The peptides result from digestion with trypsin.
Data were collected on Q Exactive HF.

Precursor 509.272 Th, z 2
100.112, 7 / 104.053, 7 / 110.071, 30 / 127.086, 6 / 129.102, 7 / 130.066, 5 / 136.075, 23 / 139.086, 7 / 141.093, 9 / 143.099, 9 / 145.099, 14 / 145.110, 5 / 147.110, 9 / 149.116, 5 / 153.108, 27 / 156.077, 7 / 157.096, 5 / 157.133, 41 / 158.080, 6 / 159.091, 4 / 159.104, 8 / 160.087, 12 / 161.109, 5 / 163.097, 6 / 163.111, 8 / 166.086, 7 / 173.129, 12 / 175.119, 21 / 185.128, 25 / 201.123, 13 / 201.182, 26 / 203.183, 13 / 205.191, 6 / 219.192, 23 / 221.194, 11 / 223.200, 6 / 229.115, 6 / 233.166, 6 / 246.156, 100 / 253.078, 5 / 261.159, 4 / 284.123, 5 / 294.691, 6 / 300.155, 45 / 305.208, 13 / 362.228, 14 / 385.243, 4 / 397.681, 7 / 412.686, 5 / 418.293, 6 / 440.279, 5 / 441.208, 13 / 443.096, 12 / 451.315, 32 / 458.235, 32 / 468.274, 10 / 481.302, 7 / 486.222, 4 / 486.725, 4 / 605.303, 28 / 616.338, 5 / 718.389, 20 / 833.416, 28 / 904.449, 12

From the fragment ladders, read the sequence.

The neutral mass of the precursor (m/z 509.272, 2+) is 1016.529 Da.

Reading from the C-terminal end, the y series starts at water plus a proton (19.018):
y1 175.119: +156.101 = R
y2 246.156: +71.037 = A
y4 458.235: +212.079 = possibly D + P (order not shown)
y5 605.303: +147.068 = F
y6 718.389: +113.086 = L/I
y7 833.416: +115.027 = D
y8 904.449: +71.033 = A
From: last y ion; to: whole peptide (MH+); difference: 113.09 = L/I

Reading the b ions from the N-terminus, with a proton (1.007) as the start:
b2 185.128: +184.121 = possibly A + L/I (order not shown)
b3 300.155: +115.027 = D

What the steps support is LADLF<gap 212.079>AR; they leave the rest open. Any L could be I.

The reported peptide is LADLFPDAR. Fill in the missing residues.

212.079: PD, 212.080 by calculation
Total: 1016.529 Da calculated, 1016.529 Da from the precursor.

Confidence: firm, 99%
Ion assignments: 157.133 -> a2; 175.119 -> y1; 185.128 -> b2; 233.166 -> int LF-28; 246.156 -> y2; 261.159 -> int LF; 284.123 -> int PDA; 300.155 -> b3; 441.208 -> y4-17; 458.235 -> y4; 605.303 -> y5; 718.389 -> y6; 833.416 -> y7; 904.449 -> y8